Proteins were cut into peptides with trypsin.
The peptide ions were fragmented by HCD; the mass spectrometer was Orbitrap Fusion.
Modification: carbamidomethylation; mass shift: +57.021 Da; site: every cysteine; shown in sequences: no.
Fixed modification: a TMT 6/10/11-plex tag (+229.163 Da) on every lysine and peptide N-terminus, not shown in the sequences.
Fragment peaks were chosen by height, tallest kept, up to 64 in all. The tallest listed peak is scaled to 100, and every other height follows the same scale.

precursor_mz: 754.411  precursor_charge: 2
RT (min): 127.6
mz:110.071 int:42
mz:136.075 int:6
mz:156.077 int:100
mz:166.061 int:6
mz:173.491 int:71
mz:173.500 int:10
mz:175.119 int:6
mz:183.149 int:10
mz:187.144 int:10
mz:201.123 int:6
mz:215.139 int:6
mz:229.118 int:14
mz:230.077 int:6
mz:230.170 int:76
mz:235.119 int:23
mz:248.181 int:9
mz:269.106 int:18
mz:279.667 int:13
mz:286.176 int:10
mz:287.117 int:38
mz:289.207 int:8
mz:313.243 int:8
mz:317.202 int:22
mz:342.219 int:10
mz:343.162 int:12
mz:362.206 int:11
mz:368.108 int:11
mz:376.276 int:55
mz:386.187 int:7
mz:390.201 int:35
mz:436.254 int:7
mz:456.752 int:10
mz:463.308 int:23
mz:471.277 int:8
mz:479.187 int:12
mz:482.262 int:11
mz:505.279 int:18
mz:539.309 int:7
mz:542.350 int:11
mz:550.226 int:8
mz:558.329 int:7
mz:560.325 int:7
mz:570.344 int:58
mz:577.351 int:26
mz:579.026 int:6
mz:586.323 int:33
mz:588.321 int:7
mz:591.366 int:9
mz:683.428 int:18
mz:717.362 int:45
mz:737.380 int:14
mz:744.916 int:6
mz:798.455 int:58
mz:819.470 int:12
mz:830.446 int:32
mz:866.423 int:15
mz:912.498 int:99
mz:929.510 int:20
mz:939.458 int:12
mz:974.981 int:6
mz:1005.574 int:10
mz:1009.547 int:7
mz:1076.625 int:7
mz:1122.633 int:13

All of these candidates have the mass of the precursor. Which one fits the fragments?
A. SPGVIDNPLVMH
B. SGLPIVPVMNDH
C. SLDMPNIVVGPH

Choose A, SPGVIDNPLVMH. Count the b and y ions that match: 11 for A, 2 for B and 3 for C.

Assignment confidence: 0.99
Annotated peaks: y1 +H 156.077; y2 +M 287.117; y3 +V 386.187; b1 +S 317.202; b3 +PG 471.277; b4 +V 570.344; b5 +I 683.428; b6 +D 798.455; b7 +N 912.498; b8 +P 1009.547; b9 +L 1122.633; y2-H2O 269.106; a1 289.207; a4 542.350; int(IDN) 343.162; int(PGVID) 482.262; imm H 110.071; whole tag 230.170